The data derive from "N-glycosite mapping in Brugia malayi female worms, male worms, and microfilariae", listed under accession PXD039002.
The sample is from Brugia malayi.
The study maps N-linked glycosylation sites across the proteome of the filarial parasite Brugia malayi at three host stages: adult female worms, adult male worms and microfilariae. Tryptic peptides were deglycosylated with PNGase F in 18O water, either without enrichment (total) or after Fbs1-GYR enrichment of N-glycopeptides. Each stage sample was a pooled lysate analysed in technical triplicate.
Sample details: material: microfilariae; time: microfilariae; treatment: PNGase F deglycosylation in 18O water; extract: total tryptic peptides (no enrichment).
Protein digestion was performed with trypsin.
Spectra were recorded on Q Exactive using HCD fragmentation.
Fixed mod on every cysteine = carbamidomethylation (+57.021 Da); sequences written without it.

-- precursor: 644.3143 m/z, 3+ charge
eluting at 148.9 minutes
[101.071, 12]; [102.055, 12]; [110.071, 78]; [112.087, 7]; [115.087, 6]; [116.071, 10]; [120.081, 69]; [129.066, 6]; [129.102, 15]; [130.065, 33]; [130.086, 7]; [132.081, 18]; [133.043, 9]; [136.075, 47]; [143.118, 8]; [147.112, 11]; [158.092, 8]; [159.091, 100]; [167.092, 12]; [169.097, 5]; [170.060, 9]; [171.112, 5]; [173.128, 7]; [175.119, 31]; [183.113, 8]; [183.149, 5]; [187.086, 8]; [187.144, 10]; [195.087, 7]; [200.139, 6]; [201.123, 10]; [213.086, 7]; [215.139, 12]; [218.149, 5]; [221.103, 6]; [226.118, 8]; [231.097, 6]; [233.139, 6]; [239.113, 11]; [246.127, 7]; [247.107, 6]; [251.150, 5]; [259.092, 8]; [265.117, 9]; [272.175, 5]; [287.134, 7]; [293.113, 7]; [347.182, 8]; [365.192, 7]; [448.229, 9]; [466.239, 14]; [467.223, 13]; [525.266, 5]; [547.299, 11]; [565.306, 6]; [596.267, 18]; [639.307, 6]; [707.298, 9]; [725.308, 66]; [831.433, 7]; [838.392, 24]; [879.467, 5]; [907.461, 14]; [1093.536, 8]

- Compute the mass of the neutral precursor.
  With 1.00728 as the proton mass, (m/z − 1.00728) × 3 = 1929.921 Da.

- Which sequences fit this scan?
  NLHTVIDNWIEEYER, confident, 99%

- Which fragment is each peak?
  175.119 y1 | 467.223 y3 | 596.267 y4 | 725.308 y5 | 838.392 y6 | 365.192 b3 | 466.239 b4 | 565.306 b5 | 907.461 b8 | 1093.536 b9 | 158.092 y1-NH3 | 287.134 y2-NH3 | 707.298 y5-H2O | 347.182 b3-H2O | 448.229 b4-H2O | 547.299 b5-H2O | 200.139 a2 | 879.467 a8 | 173.128 internal-TV-CO | 183.113 internal-TV-H2O | 201.123 internal-TV | 221.103 internal-HT-H2O | 231.097 internal-EE-CO | 239.113 internal-HT | 251.150 internal-LH | 259.092 internal-EE | 265.117 internal-EY-CO | 293.113 internal-EY | 102.055 imm. E | 110.071 imm. H | 112.087 imm. R-NH3 | 136.075 imm. Y | 159.091 imm. W

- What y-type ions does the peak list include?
  y1, y3, y4, y5 and y6.